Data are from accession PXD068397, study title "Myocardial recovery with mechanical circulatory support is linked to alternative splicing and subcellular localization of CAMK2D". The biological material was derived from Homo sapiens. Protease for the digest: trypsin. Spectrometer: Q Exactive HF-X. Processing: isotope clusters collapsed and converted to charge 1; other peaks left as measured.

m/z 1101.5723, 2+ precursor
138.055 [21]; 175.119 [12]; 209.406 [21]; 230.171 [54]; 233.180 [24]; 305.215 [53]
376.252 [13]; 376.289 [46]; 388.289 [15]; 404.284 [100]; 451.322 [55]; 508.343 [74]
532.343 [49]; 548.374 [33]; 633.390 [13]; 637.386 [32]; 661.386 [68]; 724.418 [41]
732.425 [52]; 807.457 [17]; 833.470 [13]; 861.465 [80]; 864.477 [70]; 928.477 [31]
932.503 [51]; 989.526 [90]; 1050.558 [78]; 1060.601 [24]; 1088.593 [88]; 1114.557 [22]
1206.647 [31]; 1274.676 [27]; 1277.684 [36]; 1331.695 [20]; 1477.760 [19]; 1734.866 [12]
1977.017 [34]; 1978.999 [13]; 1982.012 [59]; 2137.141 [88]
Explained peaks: [(451.322, "y1"), (508.343, "y2"), (637.386, "y3"), (724.418, "y4"), (928.477, "y6"), (1114.557, "y7"), (404.284, "b1"), (532.343, "b2"), (661.386, "b3"), (732.425, "b4"), (861.465, "b5"), (932.503, "b6"), (989.526, "b7"), (1088.593, "b8"), (1274.676, "b9"), (1331.695, "b10"), (807.457, "y5-CH4SO"), (864.477, "y6-CH4SO"), (1050.558, "y7-CH4SO"), (1206.647, "y9-CH4SO"), (1277.684, "y10-CH4SO"), (1477.760, "y12-CH4SO"), (1734.866, "y14-CH4SO"), (376.289, "a1"), (633.390, "a3"), (833.470, "a5"), (1060.601, "a8"), (305.215, "cleaved tag")]
Peptide: (+304.21)-VQEAEAGVWGM(+15.99)SEGK(+304.21) - very high
Modifications: a TMTpro tag on the N-terminus, oxidation on M11 and a TMTpro tag on K15
Formula: C83[13C]14H154N20[15N]4O31S
Calculated monoisotopic mass: 2201.1284 Da
Error: +0.8 ppm
Backbone bonds with an ion: 14 of 14
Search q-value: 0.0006
Protein match: EH domain-binding protein 1-like protein 1 (EHBP1L1, Q8N3D4)
Protein's organism: Homo sapiens
Measured neutral mass: 2201.130 Da